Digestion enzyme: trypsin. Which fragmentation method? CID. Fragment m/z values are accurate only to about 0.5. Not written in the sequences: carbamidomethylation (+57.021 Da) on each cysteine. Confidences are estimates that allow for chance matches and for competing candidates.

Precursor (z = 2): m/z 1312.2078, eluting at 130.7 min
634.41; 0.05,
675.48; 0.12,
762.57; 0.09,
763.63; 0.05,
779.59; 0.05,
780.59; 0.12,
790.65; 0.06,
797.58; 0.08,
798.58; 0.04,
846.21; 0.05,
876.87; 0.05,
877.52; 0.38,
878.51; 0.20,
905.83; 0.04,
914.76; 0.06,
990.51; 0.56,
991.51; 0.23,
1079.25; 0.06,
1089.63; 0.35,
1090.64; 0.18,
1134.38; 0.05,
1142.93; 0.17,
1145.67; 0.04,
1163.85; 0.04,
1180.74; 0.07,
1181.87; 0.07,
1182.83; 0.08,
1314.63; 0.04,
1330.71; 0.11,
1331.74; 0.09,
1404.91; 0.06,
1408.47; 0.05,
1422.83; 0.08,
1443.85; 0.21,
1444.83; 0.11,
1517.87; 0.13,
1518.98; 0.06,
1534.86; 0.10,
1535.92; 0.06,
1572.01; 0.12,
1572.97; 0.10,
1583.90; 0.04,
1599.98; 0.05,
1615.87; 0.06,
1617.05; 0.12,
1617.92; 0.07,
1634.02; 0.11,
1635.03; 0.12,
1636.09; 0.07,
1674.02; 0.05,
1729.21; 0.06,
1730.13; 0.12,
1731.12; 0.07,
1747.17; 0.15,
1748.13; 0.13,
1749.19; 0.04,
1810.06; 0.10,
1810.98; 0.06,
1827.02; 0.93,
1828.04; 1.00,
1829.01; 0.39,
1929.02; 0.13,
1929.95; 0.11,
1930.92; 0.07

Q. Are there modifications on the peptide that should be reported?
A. No, none.

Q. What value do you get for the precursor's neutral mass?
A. Subtract 1.00728 from the m/z and multiply the result by 2: 2622.401 Da.

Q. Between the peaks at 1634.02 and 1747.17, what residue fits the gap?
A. Subtraction gives 113.15, which matches the residue mass of leucine or isoleucine (L/I) (113.08).

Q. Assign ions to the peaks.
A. 675.48: y5, 790.65: y6, 877.52: y7, 990.51: y8, 1089.63: y9, 1330.71: y11, 1443.85: y12, 1572.01: y13, 1827.02: y16, 1142.93: y20 2+, 797.58: b7, 1180.74: b11, 1534.86: b14, 1634.02: b15, 1747.17: b16, 1810.06: y16-NH3, 779.59: b7-H2O, 780.59: b7-NH3, 1163.85: b11-NH3, 1404.91: b13-NH3, 1517.87: b14-NH3, 1615.87: b15-H2O, 1617.05: b15-NH3, 1729.21: b16-H2O, 1730.13: y15 or b16-NH3, 798.58: b7 isotope, 878.51: y7 isotope, 991.51: y8 isotope, 1090.64: y9 isotope, 1331.74: y11 isotope, 1444.83: y12 isotope, 1518.98: b14-NH3 isotope, 1535.92: b14 isotope, 1572.97: y13 isotope, 1617.92: b15-NH3 isotope, 1635.03: b15 isotope, 1748.13: b16 isotope, 1810.98: y16-NH3 isotope, 1828.04: y16 isotope

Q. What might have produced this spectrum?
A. ILIQNNTPGTQIQLVISDWNMPK
Assignment confidence: high

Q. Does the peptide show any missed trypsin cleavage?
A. No missed sites.

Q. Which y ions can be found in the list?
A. y5, y6, y7, y8, y9, y11, y12, y13, y16 and y20.

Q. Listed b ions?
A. b7, b11, b14, b15 and b16.

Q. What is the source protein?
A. Chemotaxis resonse regulator CheY (cheY, Q6MKI1, Bdellovibrio bacteriovorus), residues 45 to 67.